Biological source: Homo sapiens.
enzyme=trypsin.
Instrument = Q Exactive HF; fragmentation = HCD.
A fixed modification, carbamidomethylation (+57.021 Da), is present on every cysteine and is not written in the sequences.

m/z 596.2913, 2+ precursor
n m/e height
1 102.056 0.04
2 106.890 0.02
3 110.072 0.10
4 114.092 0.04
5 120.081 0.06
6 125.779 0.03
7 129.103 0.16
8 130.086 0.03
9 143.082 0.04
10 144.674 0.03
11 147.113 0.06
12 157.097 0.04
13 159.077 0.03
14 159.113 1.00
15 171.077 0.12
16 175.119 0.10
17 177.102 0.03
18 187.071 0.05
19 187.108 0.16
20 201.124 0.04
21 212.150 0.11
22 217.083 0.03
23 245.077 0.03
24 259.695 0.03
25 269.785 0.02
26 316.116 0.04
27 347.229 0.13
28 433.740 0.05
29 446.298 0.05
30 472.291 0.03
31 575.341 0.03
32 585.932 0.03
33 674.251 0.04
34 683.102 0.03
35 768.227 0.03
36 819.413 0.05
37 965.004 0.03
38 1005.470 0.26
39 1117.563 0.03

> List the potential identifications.
SVGEEDEVSIK
Conf.: 99%

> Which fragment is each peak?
{"y1 +K": 147.113, "y3 +SI": 347.229, "y4 +V": 446.298, "y5 +E": 575.341, "y7 +ED": 819.413, "y9 +GE": 1005.470, "b2 +SV": 187.108, "y1-H2O": 129.103, "y1-NH3": 130.086, "a2": 159.113, "int VG": 157.097, "int GE-CO": 159.077, "int GE": 187.071, "int SI": 201.124, "int ED-CO": 217.083, "int ED": 245.077, "int GEE": 316.116, "immonium E": 102.056}

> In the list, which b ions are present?
b2.

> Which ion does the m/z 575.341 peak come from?
What appears at m/z 575.341 is y5, namely the last 5 residues (EVSIK), charge 1+.

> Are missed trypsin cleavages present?
Missed sites: 0.